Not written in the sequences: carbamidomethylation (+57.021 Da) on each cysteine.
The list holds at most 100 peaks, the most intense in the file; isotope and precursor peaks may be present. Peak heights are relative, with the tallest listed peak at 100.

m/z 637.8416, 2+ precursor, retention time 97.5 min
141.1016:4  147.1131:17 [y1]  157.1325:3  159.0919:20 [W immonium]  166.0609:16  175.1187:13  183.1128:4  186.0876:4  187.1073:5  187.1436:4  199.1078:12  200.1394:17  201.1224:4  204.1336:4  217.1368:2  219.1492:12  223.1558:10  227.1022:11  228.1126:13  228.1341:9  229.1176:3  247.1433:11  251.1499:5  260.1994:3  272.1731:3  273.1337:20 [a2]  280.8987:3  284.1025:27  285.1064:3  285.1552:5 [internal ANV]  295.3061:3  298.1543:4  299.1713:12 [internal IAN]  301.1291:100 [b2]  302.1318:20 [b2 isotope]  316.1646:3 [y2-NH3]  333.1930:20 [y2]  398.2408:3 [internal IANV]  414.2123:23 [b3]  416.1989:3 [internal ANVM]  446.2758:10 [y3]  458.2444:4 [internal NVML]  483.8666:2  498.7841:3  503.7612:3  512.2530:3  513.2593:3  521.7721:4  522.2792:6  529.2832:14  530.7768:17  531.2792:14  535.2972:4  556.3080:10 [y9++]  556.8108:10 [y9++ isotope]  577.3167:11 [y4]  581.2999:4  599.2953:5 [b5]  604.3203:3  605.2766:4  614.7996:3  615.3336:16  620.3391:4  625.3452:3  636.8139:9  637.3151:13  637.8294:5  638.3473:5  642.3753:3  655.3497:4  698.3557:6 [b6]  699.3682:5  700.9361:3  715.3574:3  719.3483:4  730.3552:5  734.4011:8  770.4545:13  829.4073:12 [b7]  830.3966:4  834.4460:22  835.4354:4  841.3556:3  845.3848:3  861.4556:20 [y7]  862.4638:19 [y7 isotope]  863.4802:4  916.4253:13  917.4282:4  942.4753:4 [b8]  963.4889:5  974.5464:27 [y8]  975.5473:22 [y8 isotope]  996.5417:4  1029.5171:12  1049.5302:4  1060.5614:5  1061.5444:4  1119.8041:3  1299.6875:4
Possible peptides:
1. YHIANVMLWK [0.85]
2. YHIANVMIWK [0.10]
Formula: C61H91N15O13S | Theoretical neutral mass: 1273.6641 Da | Explained intensity: 45% | Cleavages seen: 8 of 9 | Neutral mass: 1273.669 Da | Residues whose order the peaks leave open: A4-N5

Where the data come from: The sample: organism: Bdellovibrio bacteriovorus; material: cells; extract: whole cell extract; method: Q Exactive, HCD, 120 min gradient. Proteolytic enzyme: trypsin. Fragmentation: HCD.